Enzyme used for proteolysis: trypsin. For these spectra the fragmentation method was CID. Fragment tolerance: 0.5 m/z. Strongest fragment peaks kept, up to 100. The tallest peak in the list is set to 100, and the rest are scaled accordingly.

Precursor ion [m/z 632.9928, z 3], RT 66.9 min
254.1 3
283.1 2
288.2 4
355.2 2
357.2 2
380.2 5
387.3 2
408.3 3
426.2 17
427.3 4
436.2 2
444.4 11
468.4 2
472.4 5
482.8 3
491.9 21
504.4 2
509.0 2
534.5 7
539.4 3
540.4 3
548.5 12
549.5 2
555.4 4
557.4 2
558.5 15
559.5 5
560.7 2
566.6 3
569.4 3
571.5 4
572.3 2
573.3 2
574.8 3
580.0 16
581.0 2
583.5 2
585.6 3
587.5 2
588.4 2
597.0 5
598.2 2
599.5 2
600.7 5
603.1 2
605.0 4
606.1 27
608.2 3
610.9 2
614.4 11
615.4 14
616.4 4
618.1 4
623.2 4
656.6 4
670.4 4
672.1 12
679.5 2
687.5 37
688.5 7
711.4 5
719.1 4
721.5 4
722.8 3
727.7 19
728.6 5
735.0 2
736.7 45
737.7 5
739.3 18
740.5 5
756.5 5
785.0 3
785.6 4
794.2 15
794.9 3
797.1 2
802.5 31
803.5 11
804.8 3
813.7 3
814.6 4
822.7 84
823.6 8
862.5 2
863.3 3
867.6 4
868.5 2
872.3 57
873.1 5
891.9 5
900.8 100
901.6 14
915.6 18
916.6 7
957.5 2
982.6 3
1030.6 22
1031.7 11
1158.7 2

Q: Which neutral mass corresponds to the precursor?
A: Neutral mass = 3 × (m/z − 1.00728) = 1895.957 Da.

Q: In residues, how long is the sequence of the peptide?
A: 18 residues long.

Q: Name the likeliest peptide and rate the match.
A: PGVGDEALKDLDENGVIR, almost certain

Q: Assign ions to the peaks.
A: 288.2: y2; 387.3: y3; 408.3: b5-H2O; 426.2: b5; 427.3: b5 iso1; 444.4: y4; 491.9: b10²⁺; 548.5: b11²⁺; 555.4: b6; 558.5: y5; 559.5: y5 iso1; 580.0: y10²⁺; 606.1: b12²⁺; 672.1: y12²⁺; 687.5: y6; 688.5: y6 iso1; 721.5: b8-H2O; 727.7: b14²⁺ or y13-H2O²⁺; 736.7: y13²⁺; 739.3: b8; 740.5: b8 iso1; 794.2: y14²⁺; 802.5: y7; 803.5: y7 iso1; 822.7: y15²⁺; 867.6: b9; 868.5: b9 iso1; 872.3: y16²⁺; 900.8: y17²⁺; 915.6: y8; 916.6: y8 iso1; 982.6: b10; 1030.6: y9; 1031.7: y9 iso1; 1158.7: y10